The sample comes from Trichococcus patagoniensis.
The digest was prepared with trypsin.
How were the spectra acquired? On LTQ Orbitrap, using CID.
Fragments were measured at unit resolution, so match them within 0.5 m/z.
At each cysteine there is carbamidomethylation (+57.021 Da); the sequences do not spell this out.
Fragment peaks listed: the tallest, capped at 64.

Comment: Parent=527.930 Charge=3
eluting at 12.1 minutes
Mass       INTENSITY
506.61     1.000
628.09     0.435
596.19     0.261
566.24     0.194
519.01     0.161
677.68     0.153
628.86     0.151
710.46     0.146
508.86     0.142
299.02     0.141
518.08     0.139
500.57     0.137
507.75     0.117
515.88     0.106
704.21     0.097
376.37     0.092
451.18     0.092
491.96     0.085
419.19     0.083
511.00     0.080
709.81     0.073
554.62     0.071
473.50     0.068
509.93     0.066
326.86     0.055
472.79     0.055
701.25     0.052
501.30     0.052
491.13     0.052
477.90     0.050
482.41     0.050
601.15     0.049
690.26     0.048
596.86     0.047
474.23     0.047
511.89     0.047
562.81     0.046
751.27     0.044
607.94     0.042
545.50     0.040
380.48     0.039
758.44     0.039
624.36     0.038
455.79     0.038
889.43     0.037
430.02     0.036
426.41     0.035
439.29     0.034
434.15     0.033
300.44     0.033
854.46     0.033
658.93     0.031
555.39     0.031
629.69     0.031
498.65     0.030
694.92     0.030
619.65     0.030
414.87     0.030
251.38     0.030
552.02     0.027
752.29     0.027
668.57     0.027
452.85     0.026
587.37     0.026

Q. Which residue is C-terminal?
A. Arginine, i.e. R.

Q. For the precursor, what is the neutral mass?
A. The value is 1580.768 Da, the product of (m/z − 1.00728) and 3.

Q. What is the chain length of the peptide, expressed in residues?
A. 12 residues long.

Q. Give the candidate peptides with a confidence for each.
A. YYM(ox)KQTGKDIYR
Match confidence: 99%
Competing matches: n/a

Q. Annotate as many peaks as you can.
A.
mz,ion
451.18,y3
566.24,y4
751.27,y6
376.37,y6^2+
628.09,y10^2+
419.19,y10^3+
709.81,y11^2+
474.23,b3
508.86,b8^2+
704.21,b11^2+
299.02,a2
752.29,y6 isotope

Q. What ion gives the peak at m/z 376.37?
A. m/z 376.37, ion y6^2+, the last 6 residues (GKDIYR), charge 2+.

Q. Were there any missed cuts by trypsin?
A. It contains 2, located after K4 and K8.

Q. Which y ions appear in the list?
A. y3, y4, y6, y10 and y11.